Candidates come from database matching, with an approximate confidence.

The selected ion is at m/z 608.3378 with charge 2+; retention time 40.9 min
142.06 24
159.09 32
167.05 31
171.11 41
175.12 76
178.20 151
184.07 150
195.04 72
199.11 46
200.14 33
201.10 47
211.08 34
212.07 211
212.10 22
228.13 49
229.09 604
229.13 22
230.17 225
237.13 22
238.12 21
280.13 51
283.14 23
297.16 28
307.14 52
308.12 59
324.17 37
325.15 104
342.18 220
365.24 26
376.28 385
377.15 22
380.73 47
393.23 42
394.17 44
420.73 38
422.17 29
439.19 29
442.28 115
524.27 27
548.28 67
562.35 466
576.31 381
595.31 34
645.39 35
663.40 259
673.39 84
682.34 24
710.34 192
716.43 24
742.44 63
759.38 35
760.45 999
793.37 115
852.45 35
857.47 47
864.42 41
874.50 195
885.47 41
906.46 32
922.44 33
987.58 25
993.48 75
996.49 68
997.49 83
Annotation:
imm. W 159.09
int. PT-CO 171.11
int. PT 199.11
int. NL-CO 200.14
a2 201.10
b2-H2O 211.08
b2-NH3 212.07
int. NP 212.10
int. NL 228.13
b2 229.09
whole tag 230.17
b3-H2O 324.17
b3-NH3 325.15
b3 342.18
y1 376.28
y4^2+ 380.73
b4-NH3 439.19
y2 562.35
y3-H2O 645.39
y3 663.40
y4-H2O 742.44
y4 760.45
y5-NH3 857.47
y5 874.50
y6 987.58
Call: NNLNPTWK(tmt)
Probability: 99%
Mods: a TMT 6/10/11-plex tag on K8; Precursor error: -0.0 ppm; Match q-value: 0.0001; Source protein: Copine-1 (Cpne1, Q8C166); Protein's organism: Mus musculus; Order taken from the database: none

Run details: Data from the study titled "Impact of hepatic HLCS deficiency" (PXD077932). Species: Mus musculus. The sample: run type: fraction series; material: liver; genotype: Hlcs floxed; time: 24 h fasted; tmt mix: eGFP-injected control and iCre-injected Hlcs liver knockout; fraction: 15. enzyme=trypsin. Peptides were fragmented with HCD and the spectra were recorded on Orbitrap Fusion Lumos.